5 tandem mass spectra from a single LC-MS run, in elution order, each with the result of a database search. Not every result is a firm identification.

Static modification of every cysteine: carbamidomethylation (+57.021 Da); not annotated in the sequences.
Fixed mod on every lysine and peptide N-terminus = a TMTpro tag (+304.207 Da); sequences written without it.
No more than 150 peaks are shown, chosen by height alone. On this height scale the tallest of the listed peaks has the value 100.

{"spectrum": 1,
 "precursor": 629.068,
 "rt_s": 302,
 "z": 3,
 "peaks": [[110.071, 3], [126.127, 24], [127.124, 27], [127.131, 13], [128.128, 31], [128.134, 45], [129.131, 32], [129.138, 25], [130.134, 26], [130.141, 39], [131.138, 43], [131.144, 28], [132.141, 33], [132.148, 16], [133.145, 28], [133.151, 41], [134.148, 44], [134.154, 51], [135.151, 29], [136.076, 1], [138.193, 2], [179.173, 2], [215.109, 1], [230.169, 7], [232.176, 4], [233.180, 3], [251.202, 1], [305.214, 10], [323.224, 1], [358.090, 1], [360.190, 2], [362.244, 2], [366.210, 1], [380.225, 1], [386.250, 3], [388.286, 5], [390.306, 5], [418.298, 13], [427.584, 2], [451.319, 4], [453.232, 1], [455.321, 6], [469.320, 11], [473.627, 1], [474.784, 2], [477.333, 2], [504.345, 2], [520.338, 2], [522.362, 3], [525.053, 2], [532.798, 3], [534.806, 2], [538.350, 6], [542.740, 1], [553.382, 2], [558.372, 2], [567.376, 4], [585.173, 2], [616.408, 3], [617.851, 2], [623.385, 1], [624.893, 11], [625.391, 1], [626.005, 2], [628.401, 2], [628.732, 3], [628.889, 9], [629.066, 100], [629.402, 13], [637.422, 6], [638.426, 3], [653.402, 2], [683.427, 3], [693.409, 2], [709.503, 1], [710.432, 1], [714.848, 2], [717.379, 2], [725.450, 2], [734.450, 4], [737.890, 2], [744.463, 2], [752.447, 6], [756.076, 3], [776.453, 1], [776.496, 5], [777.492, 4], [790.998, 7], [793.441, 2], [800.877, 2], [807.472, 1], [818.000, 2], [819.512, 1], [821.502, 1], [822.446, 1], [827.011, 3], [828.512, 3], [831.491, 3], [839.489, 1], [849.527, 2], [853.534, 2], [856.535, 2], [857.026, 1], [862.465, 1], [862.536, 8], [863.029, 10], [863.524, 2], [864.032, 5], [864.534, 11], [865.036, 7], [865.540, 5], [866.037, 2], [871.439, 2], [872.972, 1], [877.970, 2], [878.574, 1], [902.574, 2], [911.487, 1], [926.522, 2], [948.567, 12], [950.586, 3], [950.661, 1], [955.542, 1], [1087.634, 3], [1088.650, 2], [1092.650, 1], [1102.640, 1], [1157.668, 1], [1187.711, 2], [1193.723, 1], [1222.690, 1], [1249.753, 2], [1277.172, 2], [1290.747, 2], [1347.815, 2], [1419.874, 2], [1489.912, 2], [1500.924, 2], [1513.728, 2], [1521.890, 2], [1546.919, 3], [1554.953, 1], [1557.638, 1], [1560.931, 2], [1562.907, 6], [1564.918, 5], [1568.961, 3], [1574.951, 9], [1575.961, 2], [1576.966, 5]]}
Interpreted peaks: {"126.127": "tag reporter", "127.124": "tag reporter", "127.131": "tag reporter", "128.128": "tag reporter", "128.134": "tag reporter", "129.131": "tag reporter", "129.138": "tag reporter", "130.134": "tag reporter", "130.141": "tag reporter", "131.138": "tag reporter", "131.144": "tag reporter", "132.141": "tag reporter", "132.148": "tag reporter", "133.145": "tag reporter", "133.151": "tag reporter", "134.148": "tag reporter", "134.154": "tag reporter", "135.151": "tag reporter", "305.214": "cleaved tag", "390.306": "a1", "418.298": "b1", "451.319": "y1", "469.320": "b3 2+", "474.784": "y6 2+", "477.333": "a2", "520.338": "y2-H2O", "538.350": "y2", "558.372": "b5-H2O 2+", "567.376": "b5 2+", "624.893": "b6 2+", "625.391": "b6 2+ isotope", "629.066": "precursor 3+", "629.402": "precursor 3+ isotope", "637.422": "y3", "638.426": "y3 isotope", "725.450": "y8-H2O 2+", "734.450": "y8 2+", "752.447": "y4", "948.567": "y6"}
ID: LSKPVDVSK
Probability correct: 0.99
Lower-ranked matches: n/a

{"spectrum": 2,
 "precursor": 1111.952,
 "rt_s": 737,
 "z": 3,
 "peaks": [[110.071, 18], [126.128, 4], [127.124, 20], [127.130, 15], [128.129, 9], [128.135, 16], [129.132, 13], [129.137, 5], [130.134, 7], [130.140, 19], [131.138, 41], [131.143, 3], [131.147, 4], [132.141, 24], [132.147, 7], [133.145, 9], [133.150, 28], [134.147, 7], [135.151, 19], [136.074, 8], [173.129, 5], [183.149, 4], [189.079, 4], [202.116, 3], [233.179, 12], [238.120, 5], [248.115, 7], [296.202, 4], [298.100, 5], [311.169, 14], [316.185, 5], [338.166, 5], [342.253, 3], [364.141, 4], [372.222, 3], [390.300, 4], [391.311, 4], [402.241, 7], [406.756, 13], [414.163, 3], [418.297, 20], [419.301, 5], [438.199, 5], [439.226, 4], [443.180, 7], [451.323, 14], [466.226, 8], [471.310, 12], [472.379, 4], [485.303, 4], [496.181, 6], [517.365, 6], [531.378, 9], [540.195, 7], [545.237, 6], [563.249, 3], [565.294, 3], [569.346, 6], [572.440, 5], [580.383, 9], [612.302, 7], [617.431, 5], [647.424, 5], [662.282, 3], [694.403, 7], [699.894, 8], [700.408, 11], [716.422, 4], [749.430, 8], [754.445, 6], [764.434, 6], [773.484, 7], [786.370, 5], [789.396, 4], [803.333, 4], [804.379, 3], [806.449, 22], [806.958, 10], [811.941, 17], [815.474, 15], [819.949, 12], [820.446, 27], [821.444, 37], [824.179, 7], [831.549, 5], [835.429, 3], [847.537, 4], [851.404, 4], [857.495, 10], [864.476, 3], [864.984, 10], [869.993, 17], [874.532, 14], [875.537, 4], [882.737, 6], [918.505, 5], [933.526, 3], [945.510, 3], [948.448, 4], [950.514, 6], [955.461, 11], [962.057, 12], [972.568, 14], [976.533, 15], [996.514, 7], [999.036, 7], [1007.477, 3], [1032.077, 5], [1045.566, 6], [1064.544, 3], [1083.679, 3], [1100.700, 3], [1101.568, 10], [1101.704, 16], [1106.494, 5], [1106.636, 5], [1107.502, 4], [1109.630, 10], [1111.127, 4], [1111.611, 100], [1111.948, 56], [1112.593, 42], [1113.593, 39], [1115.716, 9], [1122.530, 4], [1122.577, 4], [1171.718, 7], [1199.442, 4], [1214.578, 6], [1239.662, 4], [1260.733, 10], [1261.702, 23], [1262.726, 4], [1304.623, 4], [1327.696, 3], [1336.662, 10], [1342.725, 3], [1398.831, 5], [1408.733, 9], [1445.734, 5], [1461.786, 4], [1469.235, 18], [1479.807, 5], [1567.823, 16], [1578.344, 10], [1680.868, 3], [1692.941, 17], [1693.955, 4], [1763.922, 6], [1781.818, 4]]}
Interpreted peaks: {"110.071": "Imm-H", "126.128": "tag reporter", "127.124": "tag reporter", "127.130": "tag reporter", "128.129": "tag reporter", "128.135": "tag reporter", "129.132": "tag reporter", "129.137": "tag reporter", "130.134": "tag reporter", "130.140": "tag reporter", "131.138": "tag reporter", "131.143": "tag reporter", "131.147": "tag reporter", "132.141": "tag reporter", "132.147": "tag reporter", "133.145": "tag reporter", "133.150": "tag reporter", "134.147": "tag reporter", "135.151": "tag reporter", "136.074": "Imm-Y", "311.169": "int NPV", "390.300": "a1", "418.297": "b1", "419.301": "b1 isotope", "439.226": "int QNPV", "451.323": "y1", "517.365": "b2", "540.195": "int CHQN", "617.431": "a3", "694.403": "y3", "773.484": "b4", "811.941": "b11-NH3 2+", "820.446": "b11 2+", "857.495": "b5-NH3", "874.532": "b5", "875.537": "b5 isotope", "918.505": "b13 2+", "1045.566": "b16-NH3 2+", "1083.679": "b7-NH3", "1100.700": "b7", "1101.704": "b7 isotope", "1260.733": "b8", "1479.807": "y11-NH3", "1692.941": "y13", "1693.955": "y13 isotope"}
ID: LVQQTILCHQNPVTGLLPASYDQK at M+2
Probability correct: 0.70
Lower-ranked matches: n/a

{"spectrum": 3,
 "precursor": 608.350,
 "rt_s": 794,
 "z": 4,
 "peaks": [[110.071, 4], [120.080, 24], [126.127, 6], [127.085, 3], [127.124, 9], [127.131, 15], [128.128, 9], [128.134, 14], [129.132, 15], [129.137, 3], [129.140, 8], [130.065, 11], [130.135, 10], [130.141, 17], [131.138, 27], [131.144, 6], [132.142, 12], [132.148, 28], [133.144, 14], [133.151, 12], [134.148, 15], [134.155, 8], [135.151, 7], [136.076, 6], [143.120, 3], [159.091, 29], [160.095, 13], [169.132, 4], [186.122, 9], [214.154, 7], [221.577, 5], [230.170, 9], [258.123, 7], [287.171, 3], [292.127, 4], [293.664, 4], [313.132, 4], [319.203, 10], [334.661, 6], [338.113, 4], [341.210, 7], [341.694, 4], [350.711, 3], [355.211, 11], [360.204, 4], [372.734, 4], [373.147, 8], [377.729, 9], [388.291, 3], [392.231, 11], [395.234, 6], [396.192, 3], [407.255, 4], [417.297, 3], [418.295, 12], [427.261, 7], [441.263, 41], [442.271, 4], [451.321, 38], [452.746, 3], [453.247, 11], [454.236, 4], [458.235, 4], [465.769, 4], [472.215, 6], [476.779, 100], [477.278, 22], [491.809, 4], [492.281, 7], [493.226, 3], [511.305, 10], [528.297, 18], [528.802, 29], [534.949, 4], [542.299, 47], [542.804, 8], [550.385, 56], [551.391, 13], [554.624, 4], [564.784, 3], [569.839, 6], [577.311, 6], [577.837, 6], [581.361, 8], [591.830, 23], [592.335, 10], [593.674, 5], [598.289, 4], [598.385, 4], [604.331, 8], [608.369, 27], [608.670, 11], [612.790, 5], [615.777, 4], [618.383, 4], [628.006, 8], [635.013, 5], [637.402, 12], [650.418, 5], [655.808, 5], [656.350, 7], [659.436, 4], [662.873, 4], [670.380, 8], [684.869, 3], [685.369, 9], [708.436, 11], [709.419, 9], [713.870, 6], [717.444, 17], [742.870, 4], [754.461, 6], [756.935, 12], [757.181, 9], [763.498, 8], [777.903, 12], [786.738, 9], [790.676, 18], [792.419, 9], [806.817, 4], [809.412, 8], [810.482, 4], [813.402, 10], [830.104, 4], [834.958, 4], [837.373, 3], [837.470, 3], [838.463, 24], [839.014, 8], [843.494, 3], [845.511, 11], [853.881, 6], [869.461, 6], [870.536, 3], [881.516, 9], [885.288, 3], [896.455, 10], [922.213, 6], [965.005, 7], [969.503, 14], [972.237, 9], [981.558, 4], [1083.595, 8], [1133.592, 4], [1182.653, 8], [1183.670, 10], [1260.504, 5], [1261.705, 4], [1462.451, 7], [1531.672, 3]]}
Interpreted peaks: {"110.071": "Imm-H", "126.127": "tag reporter", "127.124": "tag reporter", "127.131": "tag reporter", "128.128": "tag reporter", "128.134": "tag reporter", "129.132": "tag reporter", "129.137": "tag reporter", "129.140": "tag reporter", "130.135": "tag reporter", "130.141": "tag reporter", "131.138": "tag reporter", "131.144": "tag reporter", "132.142": "tag reporter", "132.148": "tag reporter", "133.144": "tag reporter", "133.151": "tag reporter", "134.148": "tag reporter", "134.155": "tag reporter", "135.151": "tag reporter", "159.091": "Imm-W", "293.664": "b3 2+", "373.147": "int WEG", "441.263": "b6 2+", "451.321": "y1", "472.215": "int VWEG", "476.779": "b7 2+", "477.278": "b7 2+ isotope", "511.305": "b2-H2O", "542.299": "b8 2+", "542.804": "b8 2+ isotope", "550.385": "y2", "551.391": "y2 isotope", "591.830": "b9 2+", "592.335": "b9 2+ isotope", "684.869": "b10 2+", "763.498": "y4", "777.903": "b12 2+", "881.516": "b6", "1083.595": "b8", "1182.653": "b9"}
ID: HSGPVVAMVWEGLNVVK
Probability correct: 0.99
Lower-ranked matches: n/a

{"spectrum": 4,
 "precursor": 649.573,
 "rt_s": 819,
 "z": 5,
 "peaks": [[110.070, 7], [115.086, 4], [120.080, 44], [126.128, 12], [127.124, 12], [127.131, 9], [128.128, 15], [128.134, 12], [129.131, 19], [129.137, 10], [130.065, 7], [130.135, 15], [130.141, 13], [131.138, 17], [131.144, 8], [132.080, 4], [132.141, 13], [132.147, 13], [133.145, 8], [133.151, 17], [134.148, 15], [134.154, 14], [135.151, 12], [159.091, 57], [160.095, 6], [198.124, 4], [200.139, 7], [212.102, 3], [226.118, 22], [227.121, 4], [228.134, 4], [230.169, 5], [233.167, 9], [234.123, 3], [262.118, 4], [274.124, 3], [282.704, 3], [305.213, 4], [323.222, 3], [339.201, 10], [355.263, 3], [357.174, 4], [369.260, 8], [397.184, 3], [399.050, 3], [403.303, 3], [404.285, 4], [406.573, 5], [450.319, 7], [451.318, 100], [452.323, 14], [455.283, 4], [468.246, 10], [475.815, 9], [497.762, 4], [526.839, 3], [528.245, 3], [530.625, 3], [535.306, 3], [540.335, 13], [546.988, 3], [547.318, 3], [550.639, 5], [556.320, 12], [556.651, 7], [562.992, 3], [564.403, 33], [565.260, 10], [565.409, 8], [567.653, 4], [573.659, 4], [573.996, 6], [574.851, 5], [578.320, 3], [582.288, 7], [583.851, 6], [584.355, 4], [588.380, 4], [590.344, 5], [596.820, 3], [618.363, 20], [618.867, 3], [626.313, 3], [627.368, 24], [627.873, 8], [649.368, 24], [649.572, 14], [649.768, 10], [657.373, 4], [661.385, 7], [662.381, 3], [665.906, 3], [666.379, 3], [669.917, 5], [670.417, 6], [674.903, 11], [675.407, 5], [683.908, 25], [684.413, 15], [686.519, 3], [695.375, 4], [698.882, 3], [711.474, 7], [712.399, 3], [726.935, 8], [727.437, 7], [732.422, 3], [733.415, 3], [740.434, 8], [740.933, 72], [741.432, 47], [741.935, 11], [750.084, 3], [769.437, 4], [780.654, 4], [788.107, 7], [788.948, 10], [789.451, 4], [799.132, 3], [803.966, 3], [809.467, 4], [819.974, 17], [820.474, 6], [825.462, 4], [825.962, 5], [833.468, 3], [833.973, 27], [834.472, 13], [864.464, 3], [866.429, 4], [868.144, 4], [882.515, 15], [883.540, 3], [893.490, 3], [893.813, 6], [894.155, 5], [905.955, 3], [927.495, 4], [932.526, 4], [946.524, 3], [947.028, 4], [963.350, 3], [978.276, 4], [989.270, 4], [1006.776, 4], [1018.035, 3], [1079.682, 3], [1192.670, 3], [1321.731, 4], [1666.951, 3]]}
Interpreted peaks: {"120.080": "Imm-F", "126.128": "tag reporter", "127.124": "tag reporter", "127.131": "tag reporter", "128.128": "tag reporter", "128.134": "tag reporter", "129.131": "tag reporter", "129.137": "tag reporter", "130.135": "tag reporter", "130.141": "tag reporter", "131.138": "tag reporter", "131.144": "tag reporter", "132.141": "tag reporter", "132.147": "tag reporter", "133.145": "tag reporter", "133.151": "tag reporter", "134.148": "tag reporter", "134.154": "tag reporter", "135.151": "tag reporter", "159.091": "Imm-W", "160.095": "Imm-W isotope", "198.124": "int PQ-CO", "200.139": "int LN-CO", "226.118": "int PQ", "227.121": "int PQ isotope", "228.134": "int LN", "234.123": "int NF-CO", "262.118": "int NF", "282.704": "y2 2+", "305.213": "cleaved tag", "339.201": "int PQL", "357.174": "int LEN", "369.260": "b1 2+", "451.318": "y1", "452.323": "y1 isotope", "468.246": "int PQLE", "475.815": "b3 2+", "540.335": "b4 2+", "564.403": "y2", "565.409": "y2 isotope", "574.851": "b5-H2O 2+", "582.288": "int PQLEN", "583.851": "b5 2+", "584.355": "b5 2+ isotope", "618.363": "b6-H2O 2+", "618.867": "b6-H2O 2+ isotope", "627.368": "b6 2+", "627.873": "b6 2+ isotope", "649.368": "precursor 5+", "649.572": "precursor 5+ isotope", "649.768": "precursor 5+ 2nd isotope", "674.903": "b7-H2O 2+", "675.407": "b7-H2O 2+ isotope", "683.908": "b7 2+", "684.413": "b7 2+ isotope", "711.474": "y3", "732.422": "b8-NH3 2+", "740.434": "y10 2+", "740.933": "b8 2+", "741.432": "b8 2+ isotope", "741.935": "b8 2+ 2nd isotope", "788.948": "y11 2+", "789.451": "y11 2+ isotope", "825.462": "b9-NH3 2+", "825.962": "b9-NH3 2+ isotope", "833.973": "b9 2+", "834.472": "b9 2+ isotope", "946.524": "b11 2+", "947.028": "b11 2+ isotope", "1666.951": "b9"}
ID: KVNESSLNWPQLENIGNFIK at M+1
Probability correct: 0.99
Lower-ranked matches: n/a

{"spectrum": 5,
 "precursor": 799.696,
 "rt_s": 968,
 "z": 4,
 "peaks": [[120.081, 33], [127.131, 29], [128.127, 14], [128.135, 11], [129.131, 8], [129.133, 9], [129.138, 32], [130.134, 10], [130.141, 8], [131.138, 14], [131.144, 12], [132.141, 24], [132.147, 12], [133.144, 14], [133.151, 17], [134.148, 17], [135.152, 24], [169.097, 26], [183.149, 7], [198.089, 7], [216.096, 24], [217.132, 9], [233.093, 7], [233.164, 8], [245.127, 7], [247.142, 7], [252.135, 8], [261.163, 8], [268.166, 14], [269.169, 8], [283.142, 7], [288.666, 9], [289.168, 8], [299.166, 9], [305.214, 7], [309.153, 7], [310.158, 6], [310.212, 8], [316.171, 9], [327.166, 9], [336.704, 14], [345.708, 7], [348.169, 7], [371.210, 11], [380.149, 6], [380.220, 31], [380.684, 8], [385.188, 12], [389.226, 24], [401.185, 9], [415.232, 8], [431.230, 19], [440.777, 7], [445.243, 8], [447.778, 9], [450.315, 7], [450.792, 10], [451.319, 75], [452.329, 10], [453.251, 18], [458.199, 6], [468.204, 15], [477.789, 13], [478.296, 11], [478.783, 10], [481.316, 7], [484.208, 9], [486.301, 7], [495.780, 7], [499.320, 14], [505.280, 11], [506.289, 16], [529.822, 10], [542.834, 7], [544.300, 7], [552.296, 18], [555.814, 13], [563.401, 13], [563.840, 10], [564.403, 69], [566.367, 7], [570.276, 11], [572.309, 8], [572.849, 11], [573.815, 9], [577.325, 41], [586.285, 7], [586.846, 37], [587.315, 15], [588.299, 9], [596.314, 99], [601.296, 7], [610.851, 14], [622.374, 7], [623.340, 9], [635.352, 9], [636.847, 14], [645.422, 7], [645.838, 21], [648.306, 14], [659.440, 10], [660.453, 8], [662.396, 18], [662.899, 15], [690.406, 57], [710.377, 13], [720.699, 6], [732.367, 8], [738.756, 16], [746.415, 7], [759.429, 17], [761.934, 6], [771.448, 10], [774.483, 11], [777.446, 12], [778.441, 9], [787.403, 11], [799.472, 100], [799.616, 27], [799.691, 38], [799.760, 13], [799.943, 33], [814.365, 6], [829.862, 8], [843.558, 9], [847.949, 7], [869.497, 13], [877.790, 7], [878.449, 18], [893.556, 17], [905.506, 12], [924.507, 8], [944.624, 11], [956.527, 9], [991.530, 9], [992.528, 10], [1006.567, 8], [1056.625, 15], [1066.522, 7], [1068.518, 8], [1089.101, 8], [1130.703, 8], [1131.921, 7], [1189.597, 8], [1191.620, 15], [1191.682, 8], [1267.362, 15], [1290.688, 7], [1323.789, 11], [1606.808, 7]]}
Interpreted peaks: {"120.081": "Imm-F", "127.131": "tag reporter", "128.127": "tag reporter", "128.135": "tag reporter", "129.131": "tag reporter", "129.133": "tag reporter", "129.138": "tag reporter", "130.134": "tag reporter", "130.141": "tag reporter", "131.138": "tag reporter", "131.144": "tag reporter", "132.141": "tag reporter", "132.147": "tag reporter", "133.144": "tag reporter", "133.151": "tag reporter", "134.148": "tag reporter", "135.152": "tag reporter", "198.089": "int SGA-H2O", "216.096": "int SGA", "268.166": "int PAV", "305.214": "cleaved tag", "415.232": "int FPAV", "431.230": "int PAVY", "451.319": "y1", "506.289": "b3", "564.403": "y2", "577.325": "b4", "660.453": "y3-NH3", "662.396": "y9 2+", "662.899": "y9 2+ isotope", "690.406": "b5", "759.429": "b6-H2O", "777.446": "b6", "893.556": "y5", "905.506": "b7", "992.528": "b8", "1056.625": "y6", "1191.620": "b10", "1290.688": "b11", "1323.789": "y9"}
ID: GSGALSQSQAVFLSSFPAVYSELLK at M+1
Probability correct: 0.99
Lower-ranked matches: n/a

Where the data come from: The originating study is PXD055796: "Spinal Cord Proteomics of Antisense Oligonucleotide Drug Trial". Origin (species): Homo sapiens. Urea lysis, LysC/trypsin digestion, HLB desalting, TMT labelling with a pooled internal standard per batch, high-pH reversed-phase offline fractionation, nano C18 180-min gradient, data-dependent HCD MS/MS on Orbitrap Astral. Sample conditions: run type: fraction series; material: spinal cord tissue; extract: high-pH reversed-phase peptide fraction; fraction: 28. Digestion of the proteins employed trypsin. MS/MS on Orbitrap Astral, fragmentation by HCD.